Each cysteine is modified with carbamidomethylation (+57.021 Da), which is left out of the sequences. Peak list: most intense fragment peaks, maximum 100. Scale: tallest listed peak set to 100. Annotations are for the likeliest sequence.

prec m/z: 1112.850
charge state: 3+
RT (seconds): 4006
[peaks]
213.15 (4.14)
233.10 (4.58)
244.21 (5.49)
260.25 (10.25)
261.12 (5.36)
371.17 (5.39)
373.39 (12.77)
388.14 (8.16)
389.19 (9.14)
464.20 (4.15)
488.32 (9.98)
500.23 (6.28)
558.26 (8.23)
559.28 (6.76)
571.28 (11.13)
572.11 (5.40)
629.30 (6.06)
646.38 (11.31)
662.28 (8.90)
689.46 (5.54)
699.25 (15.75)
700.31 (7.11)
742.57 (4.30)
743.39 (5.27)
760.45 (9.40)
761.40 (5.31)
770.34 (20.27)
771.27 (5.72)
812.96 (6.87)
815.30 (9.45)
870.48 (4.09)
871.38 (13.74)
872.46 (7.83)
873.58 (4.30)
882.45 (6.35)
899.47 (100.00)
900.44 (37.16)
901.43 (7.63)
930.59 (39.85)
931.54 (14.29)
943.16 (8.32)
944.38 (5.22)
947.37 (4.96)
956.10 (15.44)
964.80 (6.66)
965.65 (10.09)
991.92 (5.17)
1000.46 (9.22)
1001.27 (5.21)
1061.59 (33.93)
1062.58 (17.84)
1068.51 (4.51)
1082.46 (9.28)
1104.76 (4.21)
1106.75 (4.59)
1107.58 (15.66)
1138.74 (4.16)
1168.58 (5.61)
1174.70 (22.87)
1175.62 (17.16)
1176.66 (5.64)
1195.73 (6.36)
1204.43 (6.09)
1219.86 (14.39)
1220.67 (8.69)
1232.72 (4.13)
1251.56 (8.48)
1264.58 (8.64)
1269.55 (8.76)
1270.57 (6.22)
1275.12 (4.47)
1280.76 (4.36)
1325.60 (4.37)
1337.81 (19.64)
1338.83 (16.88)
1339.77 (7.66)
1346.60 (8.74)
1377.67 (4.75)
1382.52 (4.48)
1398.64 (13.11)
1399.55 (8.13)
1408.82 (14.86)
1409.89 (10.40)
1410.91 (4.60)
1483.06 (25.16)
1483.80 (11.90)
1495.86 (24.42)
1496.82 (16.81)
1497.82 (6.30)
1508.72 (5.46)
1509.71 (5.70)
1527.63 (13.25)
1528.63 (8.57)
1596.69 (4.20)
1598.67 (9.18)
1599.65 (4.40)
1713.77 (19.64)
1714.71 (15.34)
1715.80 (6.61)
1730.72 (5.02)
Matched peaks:
y2 +LK: 260.25
y3 +L: 373.39
y4 +D: 488.32
y6 +SA: 646.38
y7 +N: 760.45
y9 +GL: 930.59
y10 +M: 1061.59
y11 +L: 1174.70
y12 +Y: 1337.81
y13 +A: 1408.82
y14 +S: 1495.86
y23 2+: 1219.86
b4: 571.28
b5 +Q: 699.25
b6 +A: 770.34
b7 +E: 899.47
b10 +PDG: 1168.58
b11 +T: 1269.55
b12 +E: 1398.64
b13 +E: 1527.63
b14 +A: 1598.67
b15 +D: 1713.77
b18 2+ +KSA: 1000.46
b19 2+ +Y: 1082.46
b20 2+ +L: 1138.74
b22 2+ +MG: 1232.72
b27 2+: 1483.06
y24-H2O 2+: 1275.12
b7-NH3: 882.45
b11-H2O: 1251.56
b13-H2O: 1509.71
b17-H2O 2+: 956.10
b4 M+1: 572.11
b5 M+1: 700.31
y7 M+1: 761.40
b6 M+1: 771.27
b7 M+1: 900.44
y9 M+1: 931.54
y10 M+1: 1062.58
y11 M+1: 1175.62
b11 M+1: 1270.57
y12 M+1: 1338.83
b12 M+1: 1399.55
y13 M+1: 1409.89
y14 M+1: 1496.82
b13 M+1: 1528.63
b14 M+1: 1599.65
b15 M+1: 1714.71
Peptide call: [Formyl]-QREEQAEPDGTEEADKSAYLMGLNSADLLK
ID confidence: leaning

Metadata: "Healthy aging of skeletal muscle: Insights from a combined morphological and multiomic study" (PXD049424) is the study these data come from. The sample material stems from Homo sapiens. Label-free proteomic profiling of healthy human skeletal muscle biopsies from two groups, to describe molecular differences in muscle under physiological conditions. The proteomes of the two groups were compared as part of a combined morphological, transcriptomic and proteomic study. Proteolysis: trypsin. Fragmentation by HCD; spectra measured on Orbitrap Fusion Lumos. MS2 resolution: low (0.5 m/z tolerance).